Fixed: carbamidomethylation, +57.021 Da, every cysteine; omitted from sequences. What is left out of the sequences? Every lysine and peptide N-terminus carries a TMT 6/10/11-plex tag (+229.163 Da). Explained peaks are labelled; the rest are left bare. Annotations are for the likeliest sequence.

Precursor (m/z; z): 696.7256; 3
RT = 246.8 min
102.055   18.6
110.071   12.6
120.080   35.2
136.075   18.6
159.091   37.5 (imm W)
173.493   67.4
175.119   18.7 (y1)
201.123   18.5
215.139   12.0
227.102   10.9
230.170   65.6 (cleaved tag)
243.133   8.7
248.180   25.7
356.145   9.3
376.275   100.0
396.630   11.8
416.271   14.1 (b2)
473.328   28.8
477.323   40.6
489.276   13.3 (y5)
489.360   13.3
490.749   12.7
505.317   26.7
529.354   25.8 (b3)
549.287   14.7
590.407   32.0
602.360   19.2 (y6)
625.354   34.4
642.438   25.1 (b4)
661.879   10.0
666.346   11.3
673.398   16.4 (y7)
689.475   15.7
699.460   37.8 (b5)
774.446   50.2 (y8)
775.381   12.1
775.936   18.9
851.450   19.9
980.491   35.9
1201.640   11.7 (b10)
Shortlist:
- VSLLGWSDGGITALTAAAR (prob. 0.99)
Theoretical neutral mass: 2087.1578 Da; Intensity explained: 33%; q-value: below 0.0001
Likely co-fragmented peptide: TFFPEEISSMVLTK/3 at m/z 696.39, with 376.275 [y1]; 477.323 [y2]; 590.407 [y3]; 625.354 [b3]; 689.475 [y4]; 851.450 [b5]; 980.491 [b6]

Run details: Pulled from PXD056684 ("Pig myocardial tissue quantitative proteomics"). The sample was sourced from Sus scrofa domesticus. Recorded for this sample: strain: Large White; material: myocardial tissue. The peptides result from digestion with trypsin. The spectra come from Orbitrap Fusion, and fragmentation was by HCD.